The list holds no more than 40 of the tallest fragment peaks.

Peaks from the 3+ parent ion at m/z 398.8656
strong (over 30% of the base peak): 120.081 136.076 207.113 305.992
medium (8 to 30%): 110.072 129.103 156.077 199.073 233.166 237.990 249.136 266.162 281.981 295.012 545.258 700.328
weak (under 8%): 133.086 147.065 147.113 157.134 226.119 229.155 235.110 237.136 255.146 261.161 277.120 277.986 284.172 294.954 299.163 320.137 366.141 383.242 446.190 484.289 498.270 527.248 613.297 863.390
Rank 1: FLAYSDDKVH (0.99)
Mods: none
Calculated monoisotopic mass: 1193.5717 Da
Matched intensity: 59%
Bonds covered: 8 of 9
Protein: Uncharacterized protein C5orf34 (C5orf34, Q96MH7)
Fragment ions: immonium H at 110.072 | immonium F at 120.081 | immonium Y at 136.076 | y1 at 156.077 | internal AY-CO at 207.113 | a2 at 233.166 | internal AY at 235.110 | y2-H2O at 237.136 | y2 at 255.146 | b2 at 261.161 | y3 at 383.242 | internal SDDK at 446.190 | y4 at 498.270 | y5 at 613.297 | y6 at 700.328 | y7 at 863.390

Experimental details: Source organism: Homo sapiens. Ion dissociation was performed by HCD.